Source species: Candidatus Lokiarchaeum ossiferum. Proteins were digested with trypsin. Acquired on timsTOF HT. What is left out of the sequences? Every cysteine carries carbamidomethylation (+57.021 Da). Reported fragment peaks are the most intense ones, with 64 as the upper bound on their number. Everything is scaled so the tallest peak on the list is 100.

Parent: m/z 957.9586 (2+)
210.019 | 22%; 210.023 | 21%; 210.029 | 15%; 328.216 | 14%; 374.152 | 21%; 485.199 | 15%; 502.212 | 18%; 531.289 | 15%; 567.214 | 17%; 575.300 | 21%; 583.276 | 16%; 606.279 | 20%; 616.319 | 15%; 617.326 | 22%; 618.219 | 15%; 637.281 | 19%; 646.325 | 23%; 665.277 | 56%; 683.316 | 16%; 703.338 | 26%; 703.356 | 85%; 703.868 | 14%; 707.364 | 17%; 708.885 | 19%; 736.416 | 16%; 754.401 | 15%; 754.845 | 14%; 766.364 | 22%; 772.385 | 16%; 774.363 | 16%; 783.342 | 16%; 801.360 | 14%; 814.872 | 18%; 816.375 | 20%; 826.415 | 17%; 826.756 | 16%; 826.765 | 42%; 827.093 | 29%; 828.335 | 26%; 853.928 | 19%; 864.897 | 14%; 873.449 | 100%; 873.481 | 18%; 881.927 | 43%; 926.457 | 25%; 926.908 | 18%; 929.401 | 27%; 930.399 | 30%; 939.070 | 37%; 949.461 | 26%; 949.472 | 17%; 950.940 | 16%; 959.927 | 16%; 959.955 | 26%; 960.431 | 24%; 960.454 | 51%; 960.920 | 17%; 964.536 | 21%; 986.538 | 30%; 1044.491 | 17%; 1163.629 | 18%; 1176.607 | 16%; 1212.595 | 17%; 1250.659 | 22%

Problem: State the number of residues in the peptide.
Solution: A total of 18 residues.

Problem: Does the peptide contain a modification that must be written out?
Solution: The answer is no.

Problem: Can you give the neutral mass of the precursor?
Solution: 1913.903 Da, calculated as (m/z − 1.00728) × 2.

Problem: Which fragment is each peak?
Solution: 575.30 -> y5, 646.33 -> y6 +A, 703.36 -> y7 +G, 873.45 -> y9 +GI, 986.54 -> y10 +L, 1250.66 -> y12 +YT, 703.87 -> y14²⁺ +GV, 754.40 -> y15²⁺ +T, 665.28 -> b6, 828.34 -> b7 +Y, 929.40 -> b8 +T, 1212.60 -> b11 +LGI, 617.33 -> y12-NH3²⁺, 637.28 -> a6, 949.46 -> p-NH3²⁺, 930.40 -> b8 iso1

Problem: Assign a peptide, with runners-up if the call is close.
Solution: EYDTGVYTLGIGAGQQSR
Confidence: 0.99